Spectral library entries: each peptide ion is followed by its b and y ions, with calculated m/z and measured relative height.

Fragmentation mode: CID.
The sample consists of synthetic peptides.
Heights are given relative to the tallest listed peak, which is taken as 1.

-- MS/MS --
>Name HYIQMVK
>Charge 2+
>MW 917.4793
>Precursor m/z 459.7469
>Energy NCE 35
m/z          I(rel)       ion
======================================
147.113      0.140        y1
246.181      0.080        y2
271.640      0.040        b4++
301.130      0.660        b2
337.160      0.010        b5++
377.222      0.080        y3
386.694      0.020        b6++
414.214      0.070        b3
505.280      0.080        y4
542.272      0.190        b4
618.364      1.000        y5
673.313      0.450        b5
772.381      0.480        b6
781.428      0.890        y6

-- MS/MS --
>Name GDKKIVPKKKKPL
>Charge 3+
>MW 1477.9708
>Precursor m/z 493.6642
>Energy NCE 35
m/z          I(rel)       ion
======================================
229.155      0.216        y2
307.223      0.162        y5++
321.203      0.027        b6++
357.250      0.081        y3
419.797      0.405        y7++
429.246      0.054        b4
433.777      0.189        b8++
469.331      0.243        y8++
485.345      0.108        y4
525.874      0.378        y9++
542.330      0.054        b5
561.872      0.135        b10++
589.921      1.000        y10++
613.440      0.270        y5
625.919      0.189        b11++
641.398      0.216        b6
653.969      0.135        y11++
741.535      0.027        y6
838.587      0.135        y7

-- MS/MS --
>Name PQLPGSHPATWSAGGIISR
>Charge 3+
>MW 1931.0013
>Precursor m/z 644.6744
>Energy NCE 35
m/z          I(rel)       ion
======================================
226.119      0.180        b2
262.151      0.020        y2
339.203      0.170        b3
359.188      0.050        b7++
375.235      0.050        y3
407.714      0.020        b8++
443.233      0.060        b9++
473.759      0.020        y9++
488.319      0.030        y4
493.756      0.050        b10++
524.283      0.020        y10++
545.341      0.040        y5
559.801      0.020        y11++
580.309      0.030        b6
586.796      0.070        b11++
602.362      0.160        y6
608.328      0.140        y12++
630.312      0.050        b12++
665.831      0.030        b13++
673.399      0.090        y7
676.857      0.020        y13++
694.341      0.030        b14++
717.368      0.140        b7
722.852      0.020        b15++
748.884      0.030        y15++
760.431      0.120        y8
779.394      0.030        b16++
797.410      1.000        y16++
835.936      0.020        b17++
853.952      0.600        y17++
885.458      0.010        b9
917.982      0.030        y18++
946.510      0.070        y9
1047.558     0.070        y10
1118.595     0.010        y11
1215.648     0.040        y12

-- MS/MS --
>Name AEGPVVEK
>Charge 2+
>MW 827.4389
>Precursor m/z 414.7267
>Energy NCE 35
m/z          I(rel)       ion
======================================
147.113      0.020        y1
201.087      0.380        b2
258.108      0.050        b3
276.155      0.030        y2
314.687      0.030        y6++
375.224      0.030        y3
379.208      0.060        y7++
553.298      0.020        b6
571.345      0.060        y5
628.366      1.000        y6
682.341      0.030        b7
757.409      0.020        y7

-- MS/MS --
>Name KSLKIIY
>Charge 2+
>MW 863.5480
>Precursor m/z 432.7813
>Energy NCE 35
m/z          I(rel)       ion
======================================
182.081      0.600        y1
268.676      0.057        y4++
295.165      0.229        y2
329.218      0.229        b3
342.244      0.514        b6++
457.313      0.143        b4
536.344      0.086        y4
570.397      0.229        b5
649.428      0.200        y5
683.481      0.657        b6
736.460      1.000        y6

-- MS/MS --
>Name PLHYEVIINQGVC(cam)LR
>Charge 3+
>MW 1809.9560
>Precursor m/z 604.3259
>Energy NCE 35
m/z          I(rel)       ion
======================================
175.119      0.040        y1
274.155      0.040        y4++
288.203      0.100        y2
302.665      0.010        y5++
348.203      0.030        b3
366.695      0.100        y6++
370.192      0.110        b6++
423.716      0.460        y7++
426.734      0.390        b7++
448.234      1.000        y3
480.258      0.420        y8++
483.276      0.480        b8++
511.266      0.030        b4
536.800      0.310        y9++
540.298      0.490        b9++
547.302      0.500        y4
586.334      0.100        y10++
632.838      0.360        b11++
640.309      0.090        b5
650.856      0.020        y11++
682.372      0.590        b12++
732.382      0.430        y6
739.377      0.520        b6
762.387      0.180        b13++
818.929      0.250        b14++
846.425      0.520        y7
852.461      0.880        b7
857.459      0.010        y14++
959.509      0.100        y8
965.545      0.460        b8
1072.593     0.030        y9
1079.588     0.090        b9